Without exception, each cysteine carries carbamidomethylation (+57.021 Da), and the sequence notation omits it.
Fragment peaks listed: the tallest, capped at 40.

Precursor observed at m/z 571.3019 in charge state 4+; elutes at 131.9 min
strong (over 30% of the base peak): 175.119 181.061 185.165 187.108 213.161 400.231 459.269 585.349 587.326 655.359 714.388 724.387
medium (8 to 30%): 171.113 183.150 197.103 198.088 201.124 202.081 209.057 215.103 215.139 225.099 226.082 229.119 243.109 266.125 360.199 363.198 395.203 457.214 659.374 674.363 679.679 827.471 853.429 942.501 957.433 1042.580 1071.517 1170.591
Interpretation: IVSNENKPMVEVDIEGKPQR [highly likely, 90%]
PTMs: none
Monoisotopic mass: 2281.1736 Da
Precursor error: +2.1 ppm
Share of listed intensity explained: 51%
Neutral mass: 2281.178 Da
Order not fixed by the main ion series: I1-V2, S3-V12, G16-K17, P18-Q19
Peak assignments: 185.165 [a2+], 175.119 [y1+], 714.388 [y6+], 400.231 [y3+], 585.349 [y5+], 187.108 [int VS], 213.161 [b2+], 201.124 [int VE-CO], 827.471 [y7+], 942.501 [y8+], 202.081 [int SN], 215.103 [int VD], 457.214 [int PMVE], 229.119 [int VE]

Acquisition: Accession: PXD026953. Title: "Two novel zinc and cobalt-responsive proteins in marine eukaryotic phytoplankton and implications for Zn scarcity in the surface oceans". Log-phase biomass pooled from duplicate cultures; SDS/HEPES lysis, DTT/iodoacetamide, magnetic bead (SP3-like) cleanup, overnight trypsin digestion; reverse-phase LC-MS/MS on a Q Exactive, technical triplicate injections, spectral counting. Recorded for this sample: organism: Thalassiosira pseudonana; strain: CCMP1335; material: whole cells; treatment: cobalt added (no zinc); time: log phase; medium: EDTA-buffered trace metal seawater medium. The sample was digested using trypsin. Acquisition instrument: Q Exactive.